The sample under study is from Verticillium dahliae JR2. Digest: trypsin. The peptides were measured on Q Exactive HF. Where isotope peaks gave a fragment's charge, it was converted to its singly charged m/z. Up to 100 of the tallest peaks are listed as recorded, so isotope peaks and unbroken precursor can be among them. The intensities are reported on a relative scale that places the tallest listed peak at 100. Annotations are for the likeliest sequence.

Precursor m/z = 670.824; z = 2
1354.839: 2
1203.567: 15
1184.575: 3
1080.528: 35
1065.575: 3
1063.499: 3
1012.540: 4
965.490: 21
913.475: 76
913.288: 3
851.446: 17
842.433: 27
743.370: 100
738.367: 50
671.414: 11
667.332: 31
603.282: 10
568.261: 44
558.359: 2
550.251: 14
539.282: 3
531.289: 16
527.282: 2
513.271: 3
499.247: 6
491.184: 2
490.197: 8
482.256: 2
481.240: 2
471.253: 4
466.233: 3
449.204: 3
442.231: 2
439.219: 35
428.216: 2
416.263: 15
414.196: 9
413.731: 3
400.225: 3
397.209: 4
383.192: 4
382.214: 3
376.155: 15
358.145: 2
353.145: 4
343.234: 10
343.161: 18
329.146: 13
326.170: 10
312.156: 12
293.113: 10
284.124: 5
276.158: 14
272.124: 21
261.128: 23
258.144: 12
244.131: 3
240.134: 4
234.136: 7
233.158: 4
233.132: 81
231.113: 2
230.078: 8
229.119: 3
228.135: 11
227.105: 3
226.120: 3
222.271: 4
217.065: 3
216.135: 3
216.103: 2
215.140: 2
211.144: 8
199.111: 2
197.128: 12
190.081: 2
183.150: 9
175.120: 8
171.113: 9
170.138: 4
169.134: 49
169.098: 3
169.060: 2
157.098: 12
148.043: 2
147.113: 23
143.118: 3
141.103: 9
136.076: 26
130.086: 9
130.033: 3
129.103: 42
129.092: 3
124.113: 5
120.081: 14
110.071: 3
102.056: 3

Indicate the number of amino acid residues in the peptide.
11 residues in total.

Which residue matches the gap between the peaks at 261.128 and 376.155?
Difference 115.027, in line with aspartate (D) (residue mass 115.027).

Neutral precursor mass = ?
In daltons, 1339.633, from (m/z − 1.00728) × 2.

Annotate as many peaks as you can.
102.056 imm E | 129.103 y1-H2O | 130.086 y1-NH3 | 136.076 imm Y | 143.118 internal AV-CO | 147.113 y1 | 171.113 internal AV | 197.128 b2-CH4SO | 228.135 internal NL | 229.119 internal LD | 230.078 internal DN | 233.132 a2 | 234.136 a2 isotope | 258.144 y2-H2O | 261.128 b2 | 276.158 y2 | 293.113 internal EY | 312.156 b3-CH4SO | 343.161 internal LDN | 358.145 b3-H2O | 376.155 b3 | 414.196 internal DNLA | 439.219 y3 | 490.197 b4 | 539.282 b5-CH4SO | 550.251 y4-H2O | 568.261 y4 | 603.282 b5 | 667.332 y5 | 738.367 y6 | 851.446 y7 | 965.490 y8 | 1063.499 y9-NH3 | 1080.528 y9

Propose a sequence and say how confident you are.
- M[Oxidation]LDNLAVEYEK | very high